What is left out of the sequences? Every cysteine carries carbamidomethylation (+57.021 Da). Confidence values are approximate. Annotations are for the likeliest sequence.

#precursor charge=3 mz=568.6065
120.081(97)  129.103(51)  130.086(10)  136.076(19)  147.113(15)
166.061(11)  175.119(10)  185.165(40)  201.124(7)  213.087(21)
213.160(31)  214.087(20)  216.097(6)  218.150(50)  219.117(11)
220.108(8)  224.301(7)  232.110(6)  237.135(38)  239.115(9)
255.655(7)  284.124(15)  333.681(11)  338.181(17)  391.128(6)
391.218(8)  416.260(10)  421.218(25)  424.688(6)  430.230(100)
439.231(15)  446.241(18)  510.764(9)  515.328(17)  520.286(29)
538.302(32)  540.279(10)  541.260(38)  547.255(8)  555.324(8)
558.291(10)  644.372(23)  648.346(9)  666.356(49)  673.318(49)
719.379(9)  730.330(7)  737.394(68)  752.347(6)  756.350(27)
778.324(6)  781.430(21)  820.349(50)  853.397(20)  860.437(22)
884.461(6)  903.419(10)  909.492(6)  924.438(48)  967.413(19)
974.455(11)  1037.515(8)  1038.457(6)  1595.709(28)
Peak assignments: 147.11 y1+, 218.15 y2+, 430.23 y4+, 558.29 y5+, 673.32 y6+, 820.35 y7+, 967.41 y8+, 1038.46 y9+, 237.14 b2+, 338.18 b3+, 439.23 b4+, 538.30 b5+, 666.36 b6+, 333.68 b6++, 737.39 b7+, 884.46 b8+, 129.10 y1-H2O+, 130.09 y1-NH3+, 201.12 y2-NH3+, 540.28 y5-H2O+, 541.26 y5-NH3+, 756.35 y7-CH4SO+, 903.42 y8-CH4SO+, 974.46 y9-CH4SO+, 421.22 b4-H2O+, 520.29 b5-H2O+, 648.35 b6-H2O+, 719.38 b7-H2O+, 213.09 internal-PD, 239.12 internal-HT, 284.12 internal-PDA, 391.13 internal-M(+15.99)DQ, 446.24 internal-VQAF, 120.08 F immonium
Peptide: VHTTVQAFM(+15.99)DQPDAK
ID confidence: 0.99
Chemical formula: C73H114N20O25S; Theoretical neutral mass: 1702.7985 Da; Mass error: -0.5 ppm; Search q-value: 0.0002; Protein match: J domain-containing protein (SMACR_02255, A0A8S8ZEA3); Observed mass: 1702.798 Da; Order not fixed by the main ion series: V1-H2, P12-D13

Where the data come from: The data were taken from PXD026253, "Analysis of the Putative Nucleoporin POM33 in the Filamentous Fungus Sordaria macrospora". The sample derives from Sordaria macrospora. Sample conditions: material: mycelium; medium: biomalt maize medium (BMM), liquid; time: 3 days growth; extract: anti-TagRFP-T pulldown, in-gel tryptic digest. Proteolysis was carried out with trypsin. Which instrument? Q Exactive HF. Note that fragments of known charge are reported as if singly charged.